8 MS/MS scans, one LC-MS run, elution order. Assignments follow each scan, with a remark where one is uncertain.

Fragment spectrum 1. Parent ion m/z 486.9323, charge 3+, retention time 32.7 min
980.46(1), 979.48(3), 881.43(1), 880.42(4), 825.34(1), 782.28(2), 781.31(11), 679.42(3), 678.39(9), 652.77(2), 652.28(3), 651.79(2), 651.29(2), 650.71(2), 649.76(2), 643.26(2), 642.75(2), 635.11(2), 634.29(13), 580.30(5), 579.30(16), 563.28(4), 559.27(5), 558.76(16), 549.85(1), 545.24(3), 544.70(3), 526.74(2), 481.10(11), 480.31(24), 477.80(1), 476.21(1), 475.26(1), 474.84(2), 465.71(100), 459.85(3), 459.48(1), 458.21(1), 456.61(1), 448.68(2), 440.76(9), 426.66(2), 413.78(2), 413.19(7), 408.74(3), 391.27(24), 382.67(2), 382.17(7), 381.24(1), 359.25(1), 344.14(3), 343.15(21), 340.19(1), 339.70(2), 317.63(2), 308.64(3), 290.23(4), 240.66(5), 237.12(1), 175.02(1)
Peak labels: y4 at 480.31 | a2 or b6(2+) at 391.27 | y3 at 343.15 | y5 at 579.30 | b9(2+) at 558.76 | b5 at 634.29 | b6 at 781.31 | b7(2+) at 440.76 | y6 at 678.39 | b6-18(2+) at 382.17 | y7(2+) at 413.19 | y5+i at 580.30 | y4(2+) at 240.66 | b7 at 880.42 | b4 at 563.28 | y5(2+) at 290.23 | b8 at 979.48 | y6+i at 679.42 | b4-18 at 545.24 | y6(2+) at 339.70 | y8(2+) at 448.68 | b6+i at 782.28 | b5+i at 635.11 | b8+i at 980.46 | b7+i at 881.43
Call: (+304.21)-GGGSAM(+15.99)VVHPAR
Confidence: 0.99
Alternative assignments: n/a
Precursor mass error: +1.2 ppm
Species: Streptomyces formicae
Precursor neutral mass: 1457.775 Da

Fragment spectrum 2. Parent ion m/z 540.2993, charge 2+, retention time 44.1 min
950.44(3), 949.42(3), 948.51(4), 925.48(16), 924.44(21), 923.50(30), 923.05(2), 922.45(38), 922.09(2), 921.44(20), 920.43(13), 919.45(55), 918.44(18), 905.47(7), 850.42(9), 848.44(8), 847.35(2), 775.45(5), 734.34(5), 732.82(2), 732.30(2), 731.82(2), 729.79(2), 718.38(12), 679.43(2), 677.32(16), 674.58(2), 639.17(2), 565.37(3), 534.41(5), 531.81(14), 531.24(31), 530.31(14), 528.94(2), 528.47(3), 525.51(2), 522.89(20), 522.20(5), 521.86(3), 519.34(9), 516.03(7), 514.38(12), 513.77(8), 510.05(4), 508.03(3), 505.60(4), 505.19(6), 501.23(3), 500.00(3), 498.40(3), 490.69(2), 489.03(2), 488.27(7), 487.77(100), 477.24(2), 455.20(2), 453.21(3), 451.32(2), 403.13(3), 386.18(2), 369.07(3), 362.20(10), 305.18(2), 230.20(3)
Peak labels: precursor-18(2+) at 531.24 | b4 at 677.32 | b3 at 530.31 | y7 at 718.38 | b1 at 362.20 | b6 at 848.44 | b7 at 905.47 | b5 at 734.34 | y4 at 403.13
Call: (+304.21)-GPAFGNGR
Confidence: 0.99
Alternative assignments: n/a
Precursor mass error: -0.4 ppm
Precursor neutral mass: 1078.584 Da

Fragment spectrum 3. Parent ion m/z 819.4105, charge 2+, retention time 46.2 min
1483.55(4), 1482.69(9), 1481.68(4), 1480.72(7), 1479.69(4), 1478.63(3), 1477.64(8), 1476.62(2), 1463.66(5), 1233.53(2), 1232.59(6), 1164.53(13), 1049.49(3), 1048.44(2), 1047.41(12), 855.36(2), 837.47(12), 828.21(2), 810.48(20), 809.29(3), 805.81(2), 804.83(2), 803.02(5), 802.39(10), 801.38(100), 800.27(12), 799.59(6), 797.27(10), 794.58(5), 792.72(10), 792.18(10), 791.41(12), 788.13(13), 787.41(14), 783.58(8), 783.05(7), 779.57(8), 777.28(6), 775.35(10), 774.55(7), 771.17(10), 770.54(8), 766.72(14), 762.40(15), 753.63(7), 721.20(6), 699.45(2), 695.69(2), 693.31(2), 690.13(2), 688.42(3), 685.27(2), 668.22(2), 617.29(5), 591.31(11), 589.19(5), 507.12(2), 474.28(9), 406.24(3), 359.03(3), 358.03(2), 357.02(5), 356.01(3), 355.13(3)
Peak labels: b5-18 at 801.38 | precursor-18(2+) at 810.48 | b8 at 1164.53 | y9 at 1047.41 | a5 at 791.41 | b3 at 591.31 | y4 at 474.28 | y11 at 1232.59 | y5 at 589.19 | b11 at 1463.66 | b7 at 1049.49 | b1 at 406.24 | b4 at 688.42 | y9+i at 1048.44 | y11+i at 1233.53
Call: (+304.21)-TGQPMTEDAVER
Confidence: 0.99
Alternative assignments: n/a
Precursor mass error: +0.8 ppm
Precursor neutral mass: 1636.806 Da

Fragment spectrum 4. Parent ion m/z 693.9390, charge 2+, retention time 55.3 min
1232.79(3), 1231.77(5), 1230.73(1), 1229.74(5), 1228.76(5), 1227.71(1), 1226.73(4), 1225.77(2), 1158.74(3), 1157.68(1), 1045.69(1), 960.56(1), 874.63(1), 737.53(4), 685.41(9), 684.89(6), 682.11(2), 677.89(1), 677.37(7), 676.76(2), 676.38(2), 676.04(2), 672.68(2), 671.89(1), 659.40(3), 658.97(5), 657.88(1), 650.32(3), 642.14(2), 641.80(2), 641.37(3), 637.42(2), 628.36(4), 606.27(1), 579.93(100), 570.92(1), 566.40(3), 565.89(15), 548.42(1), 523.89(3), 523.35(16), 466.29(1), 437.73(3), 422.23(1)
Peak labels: b5(2+) at 579.93 | b4(2+) at 523.35 | precursor-18(2+) at 684.89 | b1 at 737.53 | b5 at 1158.74 | y6 at 650.32
Call: (+304.21)-K(+304.21)HGNIPL
Confidence: 0.95
Alternative assignments: n/a
Precursor mass error: -0.4 ppm
Precursor neutral mass: 1385.863 Da

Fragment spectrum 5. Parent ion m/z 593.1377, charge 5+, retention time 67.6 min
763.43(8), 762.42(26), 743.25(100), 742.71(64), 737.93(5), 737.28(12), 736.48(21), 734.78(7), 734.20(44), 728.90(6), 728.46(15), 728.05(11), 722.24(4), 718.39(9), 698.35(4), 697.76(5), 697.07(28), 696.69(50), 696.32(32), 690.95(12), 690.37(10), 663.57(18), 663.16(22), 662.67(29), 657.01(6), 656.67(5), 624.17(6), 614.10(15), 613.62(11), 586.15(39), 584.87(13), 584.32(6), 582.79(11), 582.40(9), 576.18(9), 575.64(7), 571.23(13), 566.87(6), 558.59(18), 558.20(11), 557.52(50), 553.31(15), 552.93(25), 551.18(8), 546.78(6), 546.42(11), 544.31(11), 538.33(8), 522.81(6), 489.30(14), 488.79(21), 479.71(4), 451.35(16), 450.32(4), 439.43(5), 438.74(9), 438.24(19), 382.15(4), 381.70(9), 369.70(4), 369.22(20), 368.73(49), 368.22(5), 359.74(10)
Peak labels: y14(3+) at 696.69 | y4(2+) at 368.73 | y15(3+) at 734.20 | b5 at 762.42 | y4 at 736.48 | y1 at 451.35 | y2 at 538.33 | b5+i at 763.43
Call: (+304.21)-VSGDVLTFNGGHSFAK(+304.21)PTSK(+304.21)
Confidence: 0.99
Alternative assignments: n/a
Precursor mass error: -0.7 ppm
Species: Streptomyces formicae
Precursor neutral mass: 2960.652 Da

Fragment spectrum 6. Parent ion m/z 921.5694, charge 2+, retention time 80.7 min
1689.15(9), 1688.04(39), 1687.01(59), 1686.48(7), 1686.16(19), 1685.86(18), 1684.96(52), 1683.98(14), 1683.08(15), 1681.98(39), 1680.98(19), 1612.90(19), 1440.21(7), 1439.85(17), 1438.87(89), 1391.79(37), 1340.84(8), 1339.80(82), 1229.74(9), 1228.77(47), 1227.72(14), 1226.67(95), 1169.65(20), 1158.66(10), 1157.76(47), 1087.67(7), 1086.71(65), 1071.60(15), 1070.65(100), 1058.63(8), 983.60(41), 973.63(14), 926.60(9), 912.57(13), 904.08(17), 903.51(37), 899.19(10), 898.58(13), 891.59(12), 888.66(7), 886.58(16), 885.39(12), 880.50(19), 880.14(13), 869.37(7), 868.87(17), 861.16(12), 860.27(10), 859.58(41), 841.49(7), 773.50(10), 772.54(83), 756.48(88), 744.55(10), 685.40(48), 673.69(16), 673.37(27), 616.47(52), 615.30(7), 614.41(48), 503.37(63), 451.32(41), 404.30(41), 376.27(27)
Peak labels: y8 at 1070.65 | y10 at 1226.67 | y12 at 1438.87 | y4 at 756.48 | b5 at 772.54 | y11 at 1339.80 | b9 at 1086.71 | b2 at 503.37 | b3 at 616.47 | y2 at 614.41 | y3 at 685.40 | b11 at 1228.77 | b10 at 1157.76 | b6 at 859.58 | b1 at 404.30 | y1 at 451.32 | y7 at 983.60 | b12 at 1391.79 | b4 at 673.37 | a1 at 376.27 | y9 at 1169.65 | y12+i at 1439.85 | y8+i at 1071.60 | y10+i at 1227.72 | b8 at 973.63 | precursor-18(2+) at 912.57 | b7-18 at 898.58 | a5 at 744.55 | b5+i at 773.50 | b10+i at 1158.66 | b11+i at 1229.74 | y6 at 926.60 | y11+i at 1340.84 | y5 at 869.37 | b9+i at 1087.67 | b6-18 at 841.49 | a7 at 888.66 | y2+i at 615.30
Call: (+304.21)-VVLGVSGGIAAYK(+304.21)
Confidence: 0.99
Alternative assignments: n/a
Precursor mass error: -1.6 ppm
Species: Streptomyces formicae
Precursor neutral mass: 1841.124 Da

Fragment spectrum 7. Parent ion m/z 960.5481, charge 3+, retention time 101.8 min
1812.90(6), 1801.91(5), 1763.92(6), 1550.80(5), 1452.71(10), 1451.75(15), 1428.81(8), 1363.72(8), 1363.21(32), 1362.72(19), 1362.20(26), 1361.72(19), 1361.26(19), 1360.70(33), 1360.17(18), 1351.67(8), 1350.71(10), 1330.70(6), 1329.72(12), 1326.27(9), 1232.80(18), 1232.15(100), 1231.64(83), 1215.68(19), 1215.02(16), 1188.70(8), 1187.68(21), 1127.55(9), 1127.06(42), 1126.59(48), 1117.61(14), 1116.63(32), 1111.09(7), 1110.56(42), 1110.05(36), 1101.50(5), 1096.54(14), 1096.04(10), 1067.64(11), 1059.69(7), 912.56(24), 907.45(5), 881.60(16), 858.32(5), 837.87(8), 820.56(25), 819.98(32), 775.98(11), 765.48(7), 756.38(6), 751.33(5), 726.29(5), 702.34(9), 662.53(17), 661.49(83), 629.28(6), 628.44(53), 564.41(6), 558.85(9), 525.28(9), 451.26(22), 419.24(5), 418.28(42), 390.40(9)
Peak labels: y21(2+) at 1232.15 | y3 at 661.49 | b3 at 628.44 | y19(2+) at 1126.59 | b19(2+) at 1110.56 | b1 at 418.28 | y8 at 1116.63 | y6 at 912.56 | y1 at 451.26 | y9 at 1187.68 | y3+i at 662.53 | b6 at 881.60 | b21(2+) at 1215.02 | y11 at 1451.75 | y8+i at 1117.61 | b10 at 1329.72 | y12(2+) at 775.98 | b8 at 1067.64 | y10 at 1350.71 | y11+i at 1452.71 | y8(2+) at 558.85 | b11 at 1428.81 | b13-18(2+) at 837.87 | y10+i at 1351.67 | y9+i at 1188.70 | y7 at 1059.69 | b14 at 1763.92 | y14 at 1812.90 | b10+i at 1330.70 | b3+i at 629.28 | b12-18(2+) at 756.38 | y2 at 564.41 | y14(2+) at 907.45 | y11(2+) at 726.29 | y12 at 1550.80 | b1+i at 419.24
Call: (+304.21)-LPLPGVSVFDVTYAGFGGHPIK(+304.21)
Confidence: 0.99
Alternative assignments: n/a
Precursor mass error: -0.6 ppm
Species: Streptomyces formicae
Precursor neutral mass: 2878.622 Da

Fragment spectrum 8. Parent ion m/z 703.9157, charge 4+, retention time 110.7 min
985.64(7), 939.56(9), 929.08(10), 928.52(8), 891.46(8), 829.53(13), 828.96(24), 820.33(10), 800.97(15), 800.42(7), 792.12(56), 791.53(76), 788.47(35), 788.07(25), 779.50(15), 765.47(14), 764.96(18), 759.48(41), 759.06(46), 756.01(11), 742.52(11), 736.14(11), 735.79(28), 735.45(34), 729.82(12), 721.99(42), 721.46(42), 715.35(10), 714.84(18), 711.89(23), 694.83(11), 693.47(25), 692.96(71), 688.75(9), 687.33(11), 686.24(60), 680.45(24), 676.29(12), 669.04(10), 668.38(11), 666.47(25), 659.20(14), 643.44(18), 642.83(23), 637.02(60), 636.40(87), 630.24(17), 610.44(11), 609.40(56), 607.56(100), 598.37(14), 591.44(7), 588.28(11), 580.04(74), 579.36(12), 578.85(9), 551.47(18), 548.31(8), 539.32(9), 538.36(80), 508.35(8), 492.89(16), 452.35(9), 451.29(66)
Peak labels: y9(2+) at 607.56 | y2 at 538.36 | b14-18(2+) at 791.53 | b11(2+) at 692.96 | y1 at 451.29 | y11(2+) at 686.24 | y3 at 609.40 | b12(2+) at 721.46 | y4 at 680.45 | b15(2+) at 828.96 | y12(2+) at 714.84 | b13(2+) at 764.96 | y3+i at 610.44 | y2+i at 539.32 | y6-18 at 939.56 | y1+i at 452.35 | b17(2+) at 928.52 | y3-18 at 591.44 | b14(2+) at 800.42
Call: (+304.21)-VVLISSVVGLLGSAGQANYAASK(+304.21)
Confidence: 0.80
Alternative assignments: (+304.21)-VVLVSSVVALLGSAGQANYAASK(+304.21) (confidence 0.05)
Precursor neutral mass: 2811.634 Da

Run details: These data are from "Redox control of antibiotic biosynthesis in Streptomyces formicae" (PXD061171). Sample from Streptomyces formicae. Recorded for this sample: material: whole-cell biomass; medium: SFM agar; time: 5 days growth. Digestion of the proteins employed trypsin. Instrument and fragmentation method: Orbitrap Eclipse, CID. The fragment scans are low resolution (about ±0.5 m/z).